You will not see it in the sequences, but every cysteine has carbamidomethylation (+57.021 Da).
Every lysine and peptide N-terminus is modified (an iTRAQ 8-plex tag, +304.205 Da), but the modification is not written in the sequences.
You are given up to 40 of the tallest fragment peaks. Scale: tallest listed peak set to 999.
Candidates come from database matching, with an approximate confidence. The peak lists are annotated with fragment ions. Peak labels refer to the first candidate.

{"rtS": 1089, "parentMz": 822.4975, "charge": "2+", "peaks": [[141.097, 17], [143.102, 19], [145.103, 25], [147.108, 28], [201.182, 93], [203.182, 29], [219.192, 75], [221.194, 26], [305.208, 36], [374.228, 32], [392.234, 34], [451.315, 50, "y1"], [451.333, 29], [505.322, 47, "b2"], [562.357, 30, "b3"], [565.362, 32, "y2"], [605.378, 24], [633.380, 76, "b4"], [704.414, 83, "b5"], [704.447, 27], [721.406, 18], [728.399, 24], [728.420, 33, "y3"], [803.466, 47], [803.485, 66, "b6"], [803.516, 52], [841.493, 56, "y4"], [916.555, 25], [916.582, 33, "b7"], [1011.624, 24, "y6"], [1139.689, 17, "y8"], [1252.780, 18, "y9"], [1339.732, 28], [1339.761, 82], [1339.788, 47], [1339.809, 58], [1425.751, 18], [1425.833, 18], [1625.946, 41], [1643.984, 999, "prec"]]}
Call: SLGAAVIYNK - near certain
Chemical formula: C61[13C]14H126N18[15N]2O20 | Calculated monoisotopic mass: 1642.9868 Da | Error: -3.8 ppm | Bond coverage: 9 of 9 | Precursor neutral mass: 1642.980 Da | Stretches of unproven order: none

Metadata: The sample was prepared from Arachis hypogaea. Recorded for this sample: run type: fraction series; material: shell; extract: high-pH reversed-phase peptide fraction; itraq channels: mixed treatment conditions. Digested with trypsin. The instrument in this experiment was TripleTOF 5600.